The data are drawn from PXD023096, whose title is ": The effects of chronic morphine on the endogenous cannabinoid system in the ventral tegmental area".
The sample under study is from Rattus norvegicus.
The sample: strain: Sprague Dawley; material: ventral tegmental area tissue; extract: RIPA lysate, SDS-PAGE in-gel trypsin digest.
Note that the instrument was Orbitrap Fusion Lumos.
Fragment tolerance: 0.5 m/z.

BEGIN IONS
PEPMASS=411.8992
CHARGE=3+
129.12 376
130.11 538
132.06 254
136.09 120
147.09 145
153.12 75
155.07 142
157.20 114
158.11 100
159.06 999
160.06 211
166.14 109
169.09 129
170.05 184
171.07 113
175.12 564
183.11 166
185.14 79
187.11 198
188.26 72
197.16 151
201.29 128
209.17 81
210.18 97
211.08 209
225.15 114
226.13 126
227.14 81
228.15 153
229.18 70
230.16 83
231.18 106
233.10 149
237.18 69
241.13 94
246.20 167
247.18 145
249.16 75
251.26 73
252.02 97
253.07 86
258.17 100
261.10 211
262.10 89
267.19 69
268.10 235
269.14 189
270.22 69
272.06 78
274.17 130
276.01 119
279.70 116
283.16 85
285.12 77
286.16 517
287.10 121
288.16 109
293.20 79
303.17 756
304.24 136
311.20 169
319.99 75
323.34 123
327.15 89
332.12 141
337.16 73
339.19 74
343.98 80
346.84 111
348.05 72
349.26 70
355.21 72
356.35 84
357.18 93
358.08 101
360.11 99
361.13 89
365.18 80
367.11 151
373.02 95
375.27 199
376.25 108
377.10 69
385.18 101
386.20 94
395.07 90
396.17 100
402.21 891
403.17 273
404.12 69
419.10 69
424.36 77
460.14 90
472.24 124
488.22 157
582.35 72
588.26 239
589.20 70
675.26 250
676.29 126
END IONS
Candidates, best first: {"KVM(ox)LASWVQR": "99%"}
Precursor mass error: +4.7 ppm; Share of listed intensity explained: 37%; Bonds covered: 8 of 9; Protein match: Ribosyldihydronicotinamide dehydrogenase [quinone] (Nqo2, Q6AY80); Species: Rattus norvegicus; Observed mass: 1232.676 Da
Fragment matches:
mz,ion
159.06,imm. W
175.12,y1
210.18,b2-H2O
211.08,b2-NH3
228.15,b2
285.12,y2-H2O
286.16,y2-NH3
303.17,y2
357.18,b3-H2O
375.27,b3
385.18,y3-NH3
402.21,y3
403.17,y3+i
488.22,b4
588.26,y4
589.20,y4+i
675.26,y5
676.29,y5+i